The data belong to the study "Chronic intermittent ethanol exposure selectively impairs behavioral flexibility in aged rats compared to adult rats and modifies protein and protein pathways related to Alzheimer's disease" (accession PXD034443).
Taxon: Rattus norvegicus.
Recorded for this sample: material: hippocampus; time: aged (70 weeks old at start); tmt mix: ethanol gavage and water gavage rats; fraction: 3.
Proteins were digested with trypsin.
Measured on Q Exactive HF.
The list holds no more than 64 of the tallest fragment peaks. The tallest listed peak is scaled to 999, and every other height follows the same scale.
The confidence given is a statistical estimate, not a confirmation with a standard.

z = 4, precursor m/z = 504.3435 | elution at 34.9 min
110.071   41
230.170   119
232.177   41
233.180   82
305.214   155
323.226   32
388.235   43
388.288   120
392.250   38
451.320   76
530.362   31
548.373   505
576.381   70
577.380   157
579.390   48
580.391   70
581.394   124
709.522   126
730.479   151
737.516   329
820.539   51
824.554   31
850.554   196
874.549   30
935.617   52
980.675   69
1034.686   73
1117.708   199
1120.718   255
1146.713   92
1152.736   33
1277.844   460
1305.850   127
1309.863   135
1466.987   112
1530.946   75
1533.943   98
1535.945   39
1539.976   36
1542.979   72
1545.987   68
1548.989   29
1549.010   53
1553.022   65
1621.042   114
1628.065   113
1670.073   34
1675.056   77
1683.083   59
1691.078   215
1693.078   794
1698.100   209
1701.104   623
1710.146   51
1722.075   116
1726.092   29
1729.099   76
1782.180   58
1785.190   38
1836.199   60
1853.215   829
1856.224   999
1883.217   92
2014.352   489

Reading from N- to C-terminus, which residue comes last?
The residue is lysine (K).

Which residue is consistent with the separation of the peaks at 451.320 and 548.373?
Observed 97.053, residue mass 97.053, matched to proline (P).

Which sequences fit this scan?
#1 [TMTpro]-K[TMTpro]PTVK[TMTpro]PK[TMTpro]: 99%

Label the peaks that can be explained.
548.373  y2
2014.352  parent
1277.844  y6
737.516  b1
305.214  whole tag
709.522  a1
1466.987  b5
451.320  y1
1034.686  b4
980.675  y3
935.617  b3
530.362  y2-H2O